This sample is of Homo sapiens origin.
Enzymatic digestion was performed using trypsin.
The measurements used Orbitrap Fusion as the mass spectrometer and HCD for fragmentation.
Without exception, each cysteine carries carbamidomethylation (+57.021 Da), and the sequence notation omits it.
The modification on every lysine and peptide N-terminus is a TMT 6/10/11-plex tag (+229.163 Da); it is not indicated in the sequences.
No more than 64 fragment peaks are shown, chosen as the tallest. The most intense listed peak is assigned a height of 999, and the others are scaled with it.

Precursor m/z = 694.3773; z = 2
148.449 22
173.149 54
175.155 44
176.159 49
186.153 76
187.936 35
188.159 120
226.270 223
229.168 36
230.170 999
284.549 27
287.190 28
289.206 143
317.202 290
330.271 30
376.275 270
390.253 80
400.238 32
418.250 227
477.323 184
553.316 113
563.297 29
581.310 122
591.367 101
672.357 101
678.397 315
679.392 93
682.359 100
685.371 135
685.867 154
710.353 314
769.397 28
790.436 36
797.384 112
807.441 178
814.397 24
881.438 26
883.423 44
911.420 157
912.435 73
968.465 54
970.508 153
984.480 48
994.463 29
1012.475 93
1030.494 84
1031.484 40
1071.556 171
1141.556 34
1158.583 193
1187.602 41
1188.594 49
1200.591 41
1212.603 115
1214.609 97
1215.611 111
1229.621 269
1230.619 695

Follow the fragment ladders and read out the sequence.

With a charge of 2+, the precursor at m/z 694.3773 amounts to 1386.740 Da as a neutral molecule.

y series read C-terminus first; origin at water plus a proton (19.018):
y1 376.275: +357.257 = K(+229.16)
y2 477.323: +101.048 = T
y3 591.367: +114.044 = N
y4 678.397: +87.030 = S
y5 807.441: +129.044 = E
y6 970.508: +163.067 = Y
y7 1071.556: +101.048 = T
MH+ exceeds the last y ion by 316.19, corresponding to S with the terminal +229.16

In the b series, reading runs from the N-terminus and begins at a proton (1.007):
b1 317.202: +316.195 = S with the terminal +229.16
b2 418.250: +101.048 = T
b3 581.310: +163.060 = Y
b4 710.353: +129.043 = E
b5 797.384: +87.031 = S
b6 911.420: +114.036 = N
b7 1012.475: +101.055 = T
Step from the last b ion to MH+ less water: 357.26 = K(+229.16)

The spectrum matches STYESNTK, whose calculated mass is 1386.740 Da.

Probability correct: 99%
Explained peaks: y1 = 376.275, y2 = 477.323, y3 = 591.367, y4 = 678.397, y5 = 807.441, y6 = 970.508, y7 = 1071.556, b1 = 317.202, b2 = 418.250, b3 = 581.310, b4 = 710.353, b5 = 797.384, b6 = 911.420, b7 = 1012.475, b2-H2O = 400.238, b3-H2O = 563.297, b7-H2O = 994.463, a1 = 289.206, a2 = 390.253, a3 = 553.316, a4 = 682.359, a5 = 769.397, a7 = 984.480, parent-H2O 2+ = 685.371, parent-NH3 2+ = 685.867, whole tag = 230.170